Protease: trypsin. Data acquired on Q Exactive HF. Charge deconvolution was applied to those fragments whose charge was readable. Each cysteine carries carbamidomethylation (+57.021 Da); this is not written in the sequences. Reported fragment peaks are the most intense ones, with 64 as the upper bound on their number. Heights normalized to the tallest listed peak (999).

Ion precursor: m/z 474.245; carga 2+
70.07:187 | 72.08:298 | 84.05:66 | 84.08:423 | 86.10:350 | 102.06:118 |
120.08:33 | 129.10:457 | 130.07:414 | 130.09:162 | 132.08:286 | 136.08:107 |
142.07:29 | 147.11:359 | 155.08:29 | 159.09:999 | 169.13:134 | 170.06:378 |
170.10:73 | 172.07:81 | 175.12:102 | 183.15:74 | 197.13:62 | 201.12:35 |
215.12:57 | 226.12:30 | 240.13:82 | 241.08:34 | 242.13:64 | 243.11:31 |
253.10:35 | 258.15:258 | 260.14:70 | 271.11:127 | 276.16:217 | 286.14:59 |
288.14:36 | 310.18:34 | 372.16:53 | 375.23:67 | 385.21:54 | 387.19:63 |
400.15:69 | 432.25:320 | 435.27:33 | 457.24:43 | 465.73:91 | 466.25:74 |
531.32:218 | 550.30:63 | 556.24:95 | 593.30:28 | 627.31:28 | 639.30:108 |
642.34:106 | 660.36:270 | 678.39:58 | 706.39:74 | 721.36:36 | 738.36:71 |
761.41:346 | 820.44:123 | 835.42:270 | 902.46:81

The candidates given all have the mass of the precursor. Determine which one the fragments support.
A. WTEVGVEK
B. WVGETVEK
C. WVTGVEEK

A, which is WTEVGVEK. A count of matched b and y ions gives 8 for A, 4 for B and 3 for C.

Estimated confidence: high, 99%
Ion assignments: 159.09 (immonium W) | 129.10 (y1-H2O) | 84.08 (immonium K-NH3) | 147.11 (y1) | 761.41 (y7) | 432.25 (y4) | 72.08 (immonium V) | 660.36 (y6) | 258.15 (y2-H2O) | 531.32 (y5) | 276.16 (y2) | 130.09 (y1-NH3) | 102.06 (immonium E) | 642.34 (y6-H2O) | 465.73 (parent-NH3^2+) | 260.14 (a2) | 375.23 (y3) | 84.05 (immonium E-H2O) | 387.19 (internal-TEVG) | 286.14 (internal-EVG) | 385.21 (internal-EVGV) | 288.14 (b2)